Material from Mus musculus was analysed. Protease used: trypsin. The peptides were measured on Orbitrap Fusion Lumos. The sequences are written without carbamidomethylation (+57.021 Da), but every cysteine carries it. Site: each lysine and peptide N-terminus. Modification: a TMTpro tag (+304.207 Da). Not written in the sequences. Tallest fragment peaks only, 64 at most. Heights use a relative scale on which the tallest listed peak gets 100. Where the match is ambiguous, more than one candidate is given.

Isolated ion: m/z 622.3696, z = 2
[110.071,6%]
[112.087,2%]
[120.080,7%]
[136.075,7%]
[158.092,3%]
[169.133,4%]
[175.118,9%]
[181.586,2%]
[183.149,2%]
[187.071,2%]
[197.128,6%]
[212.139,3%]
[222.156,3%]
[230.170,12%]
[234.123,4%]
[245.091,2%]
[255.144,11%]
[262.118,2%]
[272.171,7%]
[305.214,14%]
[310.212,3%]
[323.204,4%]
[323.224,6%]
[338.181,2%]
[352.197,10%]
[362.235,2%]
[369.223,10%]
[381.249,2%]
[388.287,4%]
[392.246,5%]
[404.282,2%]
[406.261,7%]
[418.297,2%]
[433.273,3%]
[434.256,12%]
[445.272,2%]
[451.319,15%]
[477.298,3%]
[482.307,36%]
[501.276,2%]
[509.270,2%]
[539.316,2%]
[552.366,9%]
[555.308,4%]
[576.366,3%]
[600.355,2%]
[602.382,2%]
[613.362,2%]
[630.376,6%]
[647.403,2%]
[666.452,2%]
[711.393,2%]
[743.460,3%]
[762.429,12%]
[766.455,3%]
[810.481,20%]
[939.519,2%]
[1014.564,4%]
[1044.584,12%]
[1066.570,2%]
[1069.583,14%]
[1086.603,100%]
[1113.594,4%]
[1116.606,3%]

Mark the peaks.
* 810.481 = y8
* 305.214 = cleaved tag
* 434.256 = b1
* 255.144 = y2-NH3
* 175.118 = y1
* 272.171 = y2
* 406.261 = a1
* 630.376 = b3
* 158.092 = y1-NH3
* 743.460 = b4
* 613.362 = parent-H2O++
* 602.382 = a3
* 112.087 = immonium R-NH3
* 501.276 = y5

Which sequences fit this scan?
EPVLAGTPR
Confidence: 99%

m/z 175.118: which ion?
At m/z 175.118 the ion is y1, which denotes the last residue (R), charge 1+.

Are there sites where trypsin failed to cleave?
No missed sites.

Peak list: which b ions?
b1, b3 and b4.

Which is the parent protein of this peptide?
Piezo-type mechanosensitive ion channel component 1 (Piezo1, E2JF22), residues 1848 to 1856 (other genes whose proteins hold it: 1).